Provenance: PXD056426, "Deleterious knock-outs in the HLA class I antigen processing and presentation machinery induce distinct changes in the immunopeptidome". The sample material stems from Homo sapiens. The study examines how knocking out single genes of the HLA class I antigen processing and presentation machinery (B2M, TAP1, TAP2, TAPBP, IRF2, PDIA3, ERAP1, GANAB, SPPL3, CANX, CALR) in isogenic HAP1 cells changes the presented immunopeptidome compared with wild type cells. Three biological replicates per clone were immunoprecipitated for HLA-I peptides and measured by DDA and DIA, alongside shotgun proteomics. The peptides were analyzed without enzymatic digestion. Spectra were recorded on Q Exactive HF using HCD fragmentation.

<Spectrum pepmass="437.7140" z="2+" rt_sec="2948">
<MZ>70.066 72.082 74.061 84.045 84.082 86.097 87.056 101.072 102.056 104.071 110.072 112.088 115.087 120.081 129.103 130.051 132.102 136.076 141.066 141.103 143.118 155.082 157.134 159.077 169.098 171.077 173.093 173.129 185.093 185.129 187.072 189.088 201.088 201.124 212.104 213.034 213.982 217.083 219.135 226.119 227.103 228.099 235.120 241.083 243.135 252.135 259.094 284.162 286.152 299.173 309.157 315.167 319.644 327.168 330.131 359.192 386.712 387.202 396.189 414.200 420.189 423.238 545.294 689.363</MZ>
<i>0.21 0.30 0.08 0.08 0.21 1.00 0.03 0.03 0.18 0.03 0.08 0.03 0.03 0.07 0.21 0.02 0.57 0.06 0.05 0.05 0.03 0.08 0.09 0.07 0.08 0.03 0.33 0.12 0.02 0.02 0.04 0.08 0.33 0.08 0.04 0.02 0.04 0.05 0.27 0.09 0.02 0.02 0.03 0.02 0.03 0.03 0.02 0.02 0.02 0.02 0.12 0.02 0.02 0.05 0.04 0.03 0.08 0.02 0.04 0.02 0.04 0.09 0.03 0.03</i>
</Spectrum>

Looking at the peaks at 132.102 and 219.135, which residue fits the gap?
Gap 87.033: serine (S), residue mass 87.032.

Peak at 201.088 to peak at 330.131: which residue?
Observed 129.043, residue mass 129.043, matched to glutamate (E).

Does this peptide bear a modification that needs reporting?
No modifications to list.

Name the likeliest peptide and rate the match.
AEEPAGTSL, almost certain

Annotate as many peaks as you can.
70.066 Imm-P
74.061 Imm-T
84.045 Imm-E-H2O
86.097 Imm-L/I
102.056 Imm-E
132.102 y1
141.066 internal GT-H2O
141.103 internal PA-CO
159.077 internal GT
169.098 internal PA
171.077 internal TS-H2O
173.093 a2
189.088 internal TS
201.088 b2
201.124 y2-H2O
219.135 y2
226.119 internal PAG
227.103 internal EP
241.083 internal EE-H2O
259.094 internal EE
327.168 internal PAGT
330.131 b3
359.192 y4-H2O
414.200 internal PAGTS
545.294 y6

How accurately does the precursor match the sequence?
The deviation from the calculated m/z of 437.7113 is +6.2 ppm.

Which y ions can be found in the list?
y1, y2 and y6.

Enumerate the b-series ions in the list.
b2 and b3.